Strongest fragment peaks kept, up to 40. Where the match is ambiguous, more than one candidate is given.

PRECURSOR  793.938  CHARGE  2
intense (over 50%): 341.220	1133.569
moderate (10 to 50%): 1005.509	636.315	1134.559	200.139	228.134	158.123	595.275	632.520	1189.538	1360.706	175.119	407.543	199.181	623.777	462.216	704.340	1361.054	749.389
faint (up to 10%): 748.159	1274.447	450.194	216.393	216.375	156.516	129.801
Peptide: LLNIQQQLTC(cam)SLR
Posterior probability: 99%
Elemental formula: C67H119N21O21S; Calculated monoisotopic mass: 1585.8610 Da; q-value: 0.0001; Taxon: Homo sapiens; Measured neutral mass: 1585.861 Da
Identified fragments: 175.119 is y1; 199.181 is a2; 200.139 is internal LN-CO; 228.134 is internal LN; 341.220 is b3; 636.315 is y5; 749.389 is y6; 1005.509 is y8; 1133.569 is y9; 1360.706 is y11

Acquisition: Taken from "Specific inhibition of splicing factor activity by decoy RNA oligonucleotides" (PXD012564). The sample derives from Homo sapiens. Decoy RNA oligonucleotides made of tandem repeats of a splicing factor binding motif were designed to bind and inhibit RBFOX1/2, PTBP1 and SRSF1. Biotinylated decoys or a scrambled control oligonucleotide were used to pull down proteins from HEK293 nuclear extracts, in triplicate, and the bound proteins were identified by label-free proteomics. Sample details: strain: HEK293; material: nuclear extract; extract: biotinylated RNA oligonucleotide pull-down. Enzymatic digestion was performed using trypsin. The spectra were recorded on Q Exactive. These are deconvoluted peaks, so an ion of higher charge, the precursor included, can appear at its 1+ m/z.